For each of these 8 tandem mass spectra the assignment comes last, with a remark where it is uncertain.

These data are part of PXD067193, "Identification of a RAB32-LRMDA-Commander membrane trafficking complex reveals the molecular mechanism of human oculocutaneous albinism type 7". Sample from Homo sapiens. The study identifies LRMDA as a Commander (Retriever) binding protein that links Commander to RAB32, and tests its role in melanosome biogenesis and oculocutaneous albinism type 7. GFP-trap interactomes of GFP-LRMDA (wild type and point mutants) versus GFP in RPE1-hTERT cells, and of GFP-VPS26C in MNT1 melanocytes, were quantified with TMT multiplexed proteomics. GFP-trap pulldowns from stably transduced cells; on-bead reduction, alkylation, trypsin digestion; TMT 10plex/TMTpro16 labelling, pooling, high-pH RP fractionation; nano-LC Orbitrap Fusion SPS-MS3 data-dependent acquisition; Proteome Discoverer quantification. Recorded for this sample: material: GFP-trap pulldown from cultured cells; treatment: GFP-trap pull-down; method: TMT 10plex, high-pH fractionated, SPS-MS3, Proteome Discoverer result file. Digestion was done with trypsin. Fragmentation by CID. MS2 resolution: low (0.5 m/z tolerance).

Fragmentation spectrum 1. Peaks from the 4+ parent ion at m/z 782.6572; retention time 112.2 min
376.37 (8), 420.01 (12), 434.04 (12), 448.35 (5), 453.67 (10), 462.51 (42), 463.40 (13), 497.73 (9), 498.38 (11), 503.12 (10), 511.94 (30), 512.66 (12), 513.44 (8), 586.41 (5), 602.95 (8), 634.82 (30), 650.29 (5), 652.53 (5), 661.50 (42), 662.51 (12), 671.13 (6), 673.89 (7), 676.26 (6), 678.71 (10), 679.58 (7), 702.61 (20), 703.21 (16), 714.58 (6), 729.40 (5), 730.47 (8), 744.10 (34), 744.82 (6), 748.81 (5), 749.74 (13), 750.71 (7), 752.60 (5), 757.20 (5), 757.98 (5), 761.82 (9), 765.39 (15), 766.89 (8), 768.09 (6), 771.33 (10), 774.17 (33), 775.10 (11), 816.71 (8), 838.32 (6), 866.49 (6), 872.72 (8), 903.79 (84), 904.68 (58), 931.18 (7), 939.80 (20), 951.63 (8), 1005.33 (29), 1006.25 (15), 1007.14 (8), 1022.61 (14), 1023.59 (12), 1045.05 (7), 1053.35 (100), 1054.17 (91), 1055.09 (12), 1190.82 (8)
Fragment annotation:
  376.37 y1
  434.04 b5²⁺
  462.51 b6²⁺
  511.94 b7²⁺
  586.41 a3
  650.29 y3
  661.50 b10²⁺
  702.61 y17³⁺
  729.40 b4
  766.89 b13²⁺
  866.49 b5
  903.79 y14²⁺
  1022.61 b7
  1023.59 b7 13C
  1053.35 y17²⁺
Proposed sequence: [+229.1629]-TWPDHGVPSDPGGVLDFLEEVHHK[+229.1629] at M+1
Conf.: 0.99
Cleavages seen: 8 of 23 | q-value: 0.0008 | Protein match: Tyrosine-protein phosphatase non-receptor type 11 (PTPN11, Q06124) | Residues: 422-445

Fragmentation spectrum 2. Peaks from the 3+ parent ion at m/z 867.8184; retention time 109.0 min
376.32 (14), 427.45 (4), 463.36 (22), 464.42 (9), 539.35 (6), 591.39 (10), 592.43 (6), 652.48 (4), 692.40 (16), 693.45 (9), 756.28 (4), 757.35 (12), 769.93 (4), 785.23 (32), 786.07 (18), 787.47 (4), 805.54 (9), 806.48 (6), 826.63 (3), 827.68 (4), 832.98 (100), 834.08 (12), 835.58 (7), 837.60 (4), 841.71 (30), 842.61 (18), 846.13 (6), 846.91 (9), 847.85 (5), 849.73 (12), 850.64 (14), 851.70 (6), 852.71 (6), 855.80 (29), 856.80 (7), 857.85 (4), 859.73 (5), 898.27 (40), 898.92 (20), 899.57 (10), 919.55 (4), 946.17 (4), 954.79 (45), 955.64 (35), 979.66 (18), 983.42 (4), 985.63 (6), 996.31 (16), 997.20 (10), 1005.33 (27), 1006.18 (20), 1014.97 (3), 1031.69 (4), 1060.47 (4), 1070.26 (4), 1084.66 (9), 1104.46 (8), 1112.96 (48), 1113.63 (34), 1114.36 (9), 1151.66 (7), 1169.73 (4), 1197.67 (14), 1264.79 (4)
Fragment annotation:
  376.32 y1
  463.36 y2
  464.42 y2 13C
  591.39 y3
  692.40 y4
  693.45 y4 13C
  785.23 b13²⁺
  787.47 y5-H2O
  805.54 y5
  841.71 b14²⁺
  852.71 y14²⁺
  898.27 b15²⁺
  954.79 b16²⁺
  996.31 b17-H2O²⁺
  1005.33 b17²⁺
  1031.69 y7
  1084.66 y8-H2O
  1112.96 b19²⁺
  1151.66 b9-H2O
  1169.73 b9
Proposed sequence: [+229.1629]-AQPLEQDSAVDNALLLTQSK[+229.1629] at M+2
Conf.: 0.90
Cleavages seen: 9 of 19 | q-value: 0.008 | Protein match: SAM and SH3 domain-containing protein 1 (SASH1, O94885) | Residues: 879-898

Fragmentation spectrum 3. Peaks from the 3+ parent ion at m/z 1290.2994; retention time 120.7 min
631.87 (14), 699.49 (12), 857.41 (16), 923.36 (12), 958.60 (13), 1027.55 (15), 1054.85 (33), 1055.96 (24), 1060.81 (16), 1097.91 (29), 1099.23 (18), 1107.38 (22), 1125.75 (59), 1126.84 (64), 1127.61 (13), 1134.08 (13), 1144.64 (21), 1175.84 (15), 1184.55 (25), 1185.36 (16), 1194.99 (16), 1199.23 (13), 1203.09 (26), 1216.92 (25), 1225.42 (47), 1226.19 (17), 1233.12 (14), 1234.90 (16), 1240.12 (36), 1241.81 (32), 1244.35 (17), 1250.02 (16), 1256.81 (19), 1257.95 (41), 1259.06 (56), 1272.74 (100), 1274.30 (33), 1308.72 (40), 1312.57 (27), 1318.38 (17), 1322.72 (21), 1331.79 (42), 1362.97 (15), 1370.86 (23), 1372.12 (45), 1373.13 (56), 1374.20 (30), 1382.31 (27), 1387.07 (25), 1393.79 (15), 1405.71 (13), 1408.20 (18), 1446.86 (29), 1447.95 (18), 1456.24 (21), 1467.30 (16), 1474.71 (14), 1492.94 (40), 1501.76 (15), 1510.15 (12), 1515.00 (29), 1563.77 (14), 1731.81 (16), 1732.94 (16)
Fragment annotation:
  699.49 b5
  958.60 y9
  1054.85 b8
  1055.96 b8 13C
  1125.75 b9
  1126.84 b21²⁺
  1144.64 y10
  1184.55 b22²⁺
  1199.23 b33³⁺
  1241.81 b23²⁺
  1257.95 y11
  1362.97 b25²⁺ or b12-H2O
  1372.12 y26²⁺
  1387.07 y12
  1446.86 b26-H2O²⁺
  1501.76 y13
  1731.81 y15
  1732.94 y15 13C
Proposed sequence: [+229.1629]-DGLLAHAFAPGTGVGGDSHFDDDELWTLGEGQVVR at M+1
Conf.: 0.90
Cleavages seen: 11 of 34 | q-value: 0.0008 | Protein match: 72 kDa type IV collagenase (MMP2, P08253) | Residues: 188-222

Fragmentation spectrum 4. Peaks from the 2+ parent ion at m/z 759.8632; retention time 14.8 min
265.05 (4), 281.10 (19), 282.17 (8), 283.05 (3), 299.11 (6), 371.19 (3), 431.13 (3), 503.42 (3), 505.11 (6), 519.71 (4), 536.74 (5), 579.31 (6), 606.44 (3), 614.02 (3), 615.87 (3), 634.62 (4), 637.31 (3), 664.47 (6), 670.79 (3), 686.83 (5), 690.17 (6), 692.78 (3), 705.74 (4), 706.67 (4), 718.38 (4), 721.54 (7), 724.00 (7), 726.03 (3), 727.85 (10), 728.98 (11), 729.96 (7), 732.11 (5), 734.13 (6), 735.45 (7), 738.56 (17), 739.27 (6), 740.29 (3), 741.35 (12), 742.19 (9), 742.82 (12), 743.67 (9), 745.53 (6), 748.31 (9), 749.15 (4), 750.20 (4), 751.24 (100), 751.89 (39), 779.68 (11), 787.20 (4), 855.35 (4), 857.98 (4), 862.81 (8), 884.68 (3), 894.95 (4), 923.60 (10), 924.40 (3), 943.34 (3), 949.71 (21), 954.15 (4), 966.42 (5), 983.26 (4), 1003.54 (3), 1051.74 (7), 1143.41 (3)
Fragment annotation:
  579.31 b5-NH3
  664.47 y3
  738.56 b6-H2O
  739.27 b6-NH3
  740.29 b6-NH3 13C
  745.53 y4-H2O
  751.24 parent-H2O²⁺
  855.35 b7
  923.60 y5
  966.42 b8-NH3
  1051.74 y6
  1143.41 b9
Proposed sequence: QHAMQC[+57.0215]VQC[+57.0215]K[+229.1629]
Conf.: 0.95
Cleavages seen: 4 of 9 | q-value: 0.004 | Protein match: Four and a half LIM domains protein 2 (FHL2, Q14192) | Residues: 157-166

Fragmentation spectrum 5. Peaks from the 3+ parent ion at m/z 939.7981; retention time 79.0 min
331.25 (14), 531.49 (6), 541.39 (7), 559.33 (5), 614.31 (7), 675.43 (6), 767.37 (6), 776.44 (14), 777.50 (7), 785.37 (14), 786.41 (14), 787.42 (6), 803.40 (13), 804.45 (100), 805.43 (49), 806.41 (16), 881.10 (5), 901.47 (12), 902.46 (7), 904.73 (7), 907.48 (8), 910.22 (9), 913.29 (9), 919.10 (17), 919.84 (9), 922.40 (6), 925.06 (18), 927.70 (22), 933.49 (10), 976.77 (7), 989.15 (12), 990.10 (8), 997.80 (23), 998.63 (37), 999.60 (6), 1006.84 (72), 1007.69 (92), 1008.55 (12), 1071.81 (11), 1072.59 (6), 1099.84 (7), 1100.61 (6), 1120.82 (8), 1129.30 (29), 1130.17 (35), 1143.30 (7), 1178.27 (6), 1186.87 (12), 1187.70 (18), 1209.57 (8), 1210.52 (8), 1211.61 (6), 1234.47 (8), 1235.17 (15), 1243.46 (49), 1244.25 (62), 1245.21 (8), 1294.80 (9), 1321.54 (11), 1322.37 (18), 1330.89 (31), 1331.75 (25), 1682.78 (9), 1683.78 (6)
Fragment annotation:
  331.25 y2 or b1
  531.49 b3
  541.39 y4-H2O
  559.33 y4
  675.43 b5
  776.44 a6
  785.37 y6-H2O
  786.41 b6-H2O or y6-NH3
  803.40 y6
  804.45 b6
  805.43 b6 13C
  901.47 b7
  902.46 b7 13C
  933.49 parent-H2O³⁺
  998.63 b8
  999.60 b8 13C
  1006.84 y18²⁺ or b18²⁺
  1071.81 b19²⁺
  1099.84 y20²⁺
  1129.30 b20²⁺
  1143.30 y21²⁺
  1186.87 y22²⁺
  1243.46 y23²⁺ or b22²⁺
  1321.54 b23²⁺
Proposed sequence: [+229.1629]-TLSSGEPPGTLTSAMTHDEDLDRR at M+2
Conf.: 0.99
Cleavages seen: 11 of 23 | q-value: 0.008 | Protein match: Coiled-coil domain-containing protein 93 (CCDC93, Q567U6) | Residues: 433-456

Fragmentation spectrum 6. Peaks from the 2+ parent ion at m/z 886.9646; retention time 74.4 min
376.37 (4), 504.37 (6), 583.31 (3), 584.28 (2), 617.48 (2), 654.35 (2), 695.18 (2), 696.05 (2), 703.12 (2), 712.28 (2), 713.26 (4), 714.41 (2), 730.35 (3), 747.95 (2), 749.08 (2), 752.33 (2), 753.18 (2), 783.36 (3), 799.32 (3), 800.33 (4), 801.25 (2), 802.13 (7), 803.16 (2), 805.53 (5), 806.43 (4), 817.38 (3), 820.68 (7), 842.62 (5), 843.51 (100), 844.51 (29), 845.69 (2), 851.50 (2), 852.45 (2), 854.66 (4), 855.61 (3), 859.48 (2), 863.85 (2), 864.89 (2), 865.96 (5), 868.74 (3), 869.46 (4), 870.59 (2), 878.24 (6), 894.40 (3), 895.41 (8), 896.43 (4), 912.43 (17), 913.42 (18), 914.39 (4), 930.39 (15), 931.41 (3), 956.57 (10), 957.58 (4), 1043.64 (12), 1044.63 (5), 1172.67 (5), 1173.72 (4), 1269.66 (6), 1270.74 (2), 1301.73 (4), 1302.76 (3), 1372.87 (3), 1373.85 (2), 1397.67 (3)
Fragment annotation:
  376.37 y1
  504.37 y2
  583.31 b6-H2O
  617.48 y3
  712.28 b7-H2O
  713.26 b7-NH3
  730.35 b7
  799.32 b8-H2O
  800.33 b8-NH3
  801.25 b8-NH3 13C
  817.38 b8
  843.51 y5
  844.51 y5 13C
  912.43 b9-H2O
  913.42 b9-NH3
  914.39 b9-NH3 13C
  930.39 b9
  931.41 b9 13C
  956.57 y6
  957.58 y6 13C
  1043.64 y7
  1044.63 y7 13C
  1172.67 y8
  1173.72 y8 13C
  1269.66 b12
  1270.74 b12 13C
  1301.73 y9
  1302.76 y9 13C
  1372.87 y10
  1373.85 y10 13C
  1397.67 b13
Proposed sequence: NTNAAEESLPEIQK[+229.1629]
Conf.: 0.99
Cleavages seen: 9 of 13 | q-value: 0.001 | Protein match: Structural maintenance of chromosomes protein 4 (SMC4, Q9NTJ3) | Residues: 975-988

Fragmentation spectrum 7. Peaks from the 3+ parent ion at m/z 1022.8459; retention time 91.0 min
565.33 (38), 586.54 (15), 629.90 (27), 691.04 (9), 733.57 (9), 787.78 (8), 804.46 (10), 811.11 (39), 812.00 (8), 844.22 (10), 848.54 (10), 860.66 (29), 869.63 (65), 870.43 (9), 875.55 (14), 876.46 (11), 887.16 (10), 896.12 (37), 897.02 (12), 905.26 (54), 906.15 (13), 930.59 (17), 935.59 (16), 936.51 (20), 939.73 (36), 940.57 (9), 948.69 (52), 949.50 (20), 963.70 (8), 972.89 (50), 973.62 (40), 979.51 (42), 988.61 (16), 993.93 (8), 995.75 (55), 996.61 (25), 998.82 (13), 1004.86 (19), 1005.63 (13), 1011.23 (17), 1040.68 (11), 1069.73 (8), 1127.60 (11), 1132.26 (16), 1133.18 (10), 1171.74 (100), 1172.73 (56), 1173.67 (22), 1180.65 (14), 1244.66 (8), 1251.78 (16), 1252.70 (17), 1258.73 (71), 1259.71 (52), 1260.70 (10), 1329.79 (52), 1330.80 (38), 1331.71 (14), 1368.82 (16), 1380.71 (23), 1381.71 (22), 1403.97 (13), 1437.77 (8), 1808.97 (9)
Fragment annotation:
  565.33 b3
  586.54 y9²⁺
  629.90 y10²⁺
  691.04 b12²⁺
  733.57 b5
  804.46 y5
  811.11 b16-H2O²⁺
  844.22 y16²⁺
  848.54 b6
  860.66 b17-H2O²⁺
  869.63 b17²⁺
  875.55 y6
  896.12 b18-H2O²⁺
  905.26 b18²⁺
  935.59 b7
  939.73 b19-H2O²⁺
  948.69 b19²⁺
  1132.26 b23²⁺
  1171.74 y9
  1172.73 y9 13C
  1180.65 b10
  1251.78 y25²⁺ or b11
  1258.73 y10
  1259.71 y10 13C
  1329.79 y11
  1330.80 y11 13C
  1380.71 b12
  1381.71 b12 13C
  1403.97 b26²⁺
  1437.77 b13
  1808.97 b18
Proposed sequence: [+229.1629]-SFTPADSSGTAEGGSGVASPAQADK[+229.1629]AEL
Conf.: 0.99
Cleavages seen: 13 of 27 | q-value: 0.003 | Protein match: Methionine-R-sulfoxide reductase B3 (MSRB3, Q8IXL7) | Residues: 165-192

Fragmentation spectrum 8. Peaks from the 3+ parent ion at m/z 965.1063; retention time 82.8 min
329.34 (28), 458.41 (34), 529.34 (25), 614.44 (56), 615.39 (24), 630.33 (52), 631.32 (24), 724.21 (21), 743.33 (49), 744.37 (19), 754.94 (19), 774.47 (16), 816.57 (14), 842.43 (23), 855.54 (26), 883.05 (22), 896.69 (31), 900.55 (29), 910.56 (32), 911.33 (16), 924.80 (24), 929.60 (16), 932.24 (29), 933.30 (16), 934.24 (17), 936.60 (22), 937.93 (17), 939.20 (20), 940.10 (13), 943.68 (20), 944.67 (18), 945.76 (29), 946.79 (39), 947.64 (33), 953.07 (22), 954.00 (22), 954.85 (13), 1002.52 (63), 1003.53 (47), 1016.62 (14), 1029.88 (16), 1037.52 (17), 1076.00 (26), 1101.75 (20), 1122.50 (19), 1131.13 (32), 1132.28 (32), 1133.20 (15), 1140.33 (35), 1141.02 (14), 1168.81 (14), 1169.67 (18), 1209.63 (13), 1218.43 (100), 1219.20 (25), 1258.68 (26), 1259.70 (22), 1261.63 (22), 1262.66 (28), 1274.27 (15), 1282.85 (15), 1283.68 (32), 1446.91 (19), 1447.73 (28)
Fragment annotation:
  329.34 y3
  458.41 y4
  529.34 b3
  614.44 y6
  615.39 y6 13C
  630.33 b4
  631.32 b4 13C
  724.21 y13²⁺
  743.33 y7
  744.37 y7 13C
  774.47 y14²⁺
  842.43 y8
  855.54 b6
  896.69 b14²⁺
  946.79 b15²⁺
  1002.52 y9
  1003.53 y9 13C
  1076.00 b17²⁺
  1101.75 y10
  1140.33 b18²⁺
  1209.63 b20-H2O²⁺
  1218.43 b20²⁺
  1261.63 y11
  1274.27 b21-H2O²⁺
  1447.73 b11
Proposed sequence: [+229.1629]-GIETPQC[+57.0215]DQ[+0.9840]STGQC[+57.0215]VC[+57.0215]VEGVEGPR
Conf.: 0.35
Other candidates: [+229.1629]-GIETPQC[+57.0215]DQSTGQ[+0.9840]C[+57.0215]VC[+57.0215]VEGVEGPR (confidence 0.35); [+229.1629]-GIETPQ[+0.9840]C[+57.0215]DQSTGQC[+57.0215]VC[+57.0215]VEGVEGPR (confidence 0.20)
The fragments leave the site open.
Protein match: Laminin subunit beta-1 (LAMB1, P07942) | Residues: 1138-1161